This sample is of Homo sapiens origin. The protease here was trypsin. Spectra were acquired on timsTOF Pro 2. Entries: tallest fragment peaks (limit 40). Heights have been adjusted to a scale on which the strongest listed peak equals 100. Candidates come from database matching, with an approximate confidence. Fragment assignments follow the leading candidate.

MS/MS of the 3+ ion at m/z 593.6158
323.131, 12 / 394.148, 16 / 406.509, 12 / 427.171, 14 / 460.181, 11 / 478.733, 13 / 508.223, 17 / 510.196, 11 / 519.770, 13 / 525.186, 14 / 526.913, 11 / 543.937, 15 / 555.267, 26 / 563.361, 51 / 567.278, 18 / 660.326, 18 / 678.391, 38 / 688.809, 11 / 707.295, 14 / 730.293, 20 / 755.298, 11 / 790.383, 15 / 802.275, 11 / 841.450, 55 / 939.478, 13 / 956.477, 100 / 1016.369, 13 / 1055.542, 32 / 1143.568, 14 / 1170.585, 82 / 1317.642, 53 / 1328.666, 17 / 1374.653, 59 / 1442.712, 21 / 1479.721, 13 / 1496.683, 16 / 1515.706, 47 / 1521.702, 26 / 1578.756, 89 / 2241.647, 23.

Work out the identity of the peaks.
563.361,y4+
678.391,y5+
841.450,y6+
956.477,y7+
1055.542,y8+
1170.585,y9+
1317.642,y10+
1374.653,y11+
1521.702,y12+
1578.756,y13+
526.913,y13+++
519.770,y8-NH3++

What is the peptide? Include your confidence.
SLGM[+15.9949]GFDVDYDFLKR (confidence 0.99)